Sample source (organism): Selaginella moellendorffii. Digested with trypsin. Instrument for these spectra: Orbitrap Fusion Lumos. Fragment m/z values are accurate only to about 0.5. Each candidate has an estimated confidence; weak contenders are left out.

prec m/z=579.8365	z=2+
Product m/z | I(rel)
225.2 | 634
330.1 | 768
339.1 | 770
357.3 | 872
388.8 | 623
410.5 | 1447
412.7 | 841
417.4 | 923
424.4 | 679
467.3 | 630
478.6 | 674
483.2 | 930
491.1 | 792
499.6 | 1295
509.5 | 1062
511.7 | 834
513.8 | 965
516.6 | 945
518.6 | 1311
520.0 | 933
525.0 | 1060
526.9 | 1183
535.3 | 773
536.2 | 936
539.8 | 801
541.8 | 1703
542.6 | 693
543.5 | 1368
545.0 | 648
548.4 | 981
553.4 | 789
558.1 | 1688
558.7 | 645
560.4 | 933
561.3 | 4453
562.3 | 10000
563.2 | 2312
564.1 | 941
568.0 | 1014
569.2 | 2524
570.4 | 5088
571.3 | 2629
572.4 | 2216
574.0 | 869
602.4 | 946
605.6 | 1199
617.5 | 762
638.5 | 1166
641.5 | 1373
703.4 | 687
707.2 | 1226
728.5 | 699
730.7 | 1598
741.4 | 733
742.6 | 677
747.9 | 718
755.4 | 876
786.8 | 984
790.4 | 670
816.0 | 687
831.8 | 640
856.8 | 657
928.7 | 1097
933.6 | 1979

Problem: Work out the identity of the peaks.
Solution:
mz,ion
417.4,y5
518.6,y6
617.5,y7
730.7,y8
928.7,y10
542.6,b5
641.5,b6
742.6,b7
570.4,prec-H2O^2

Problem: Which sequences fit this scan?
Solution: {"MVVVLVTGAGGR": 0.98}

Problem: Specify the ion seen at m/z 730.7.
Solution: m/z 730.7: y8, the last 8 residues (LVTGAGGR), charge 1+.